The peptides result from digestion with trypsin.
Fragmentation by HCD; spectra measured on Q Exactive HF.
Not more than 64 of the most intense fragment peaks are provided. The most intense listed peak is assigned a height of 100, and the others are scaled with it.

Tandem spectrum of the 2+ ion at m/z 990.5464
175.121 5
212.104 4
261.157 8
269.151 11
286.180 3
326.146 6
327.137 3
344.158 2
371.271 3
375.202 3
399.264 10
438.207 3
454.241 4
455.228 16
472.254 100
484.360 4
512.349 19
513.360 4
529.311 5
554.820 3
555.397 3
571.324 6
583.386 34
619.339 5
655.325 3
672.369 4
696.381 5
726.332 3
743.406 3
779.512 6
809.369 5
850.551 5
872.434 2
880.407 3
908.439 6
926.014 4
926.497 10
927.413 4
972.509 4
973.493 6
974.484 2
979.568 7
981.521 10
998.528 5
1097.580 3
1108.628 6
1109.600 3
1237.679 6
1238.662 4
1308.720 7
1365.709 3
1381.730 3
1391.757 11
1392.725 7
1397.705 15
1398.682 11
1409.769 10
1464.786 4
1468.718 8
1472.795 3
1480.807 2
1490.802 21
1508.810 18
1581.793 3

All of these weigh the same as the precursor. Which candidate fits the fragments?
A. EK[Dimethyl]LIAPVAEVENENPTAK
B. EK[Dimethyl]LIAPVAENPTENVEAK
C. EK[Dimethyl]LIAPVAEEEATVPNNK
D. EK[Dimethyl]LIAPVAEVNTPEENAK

C; EK[Dimethyl]LIAPVAEEEATVPNNK. Matched b and y ions by option: 11 for A, 11 for B, 25 for C and 11 for D.

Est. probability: 90%
Ion assignments:
int PN 212.104
y2 261.157
b2-NH3 269.151
b2 286.180
int PNN 326.146
a3 371.271
y3 375.202
b3 399.264
y4-H2O 454.241
y4-NH3 455.228
y4 472.254
b4 512.349
b10^2 554.820
y5 571.324
b5 583.386
b11^2 619.339
y6 672.369
b13-H2O^2 696.381
y7 743.406
b7 779.512
b8 850.551
y8 872.434
y17^2 926.014
b9 979.568
prec-H2O^2 981.521
b10 1108.628
b11 1237.679
b12 1308.720
b13-H2O 1391.757
b13-NH3 1392.725
y13 1397.705
b13 1409.769
y14 1468.718
b14-H2O 1490.802
b14 1508.810
y15 1581.793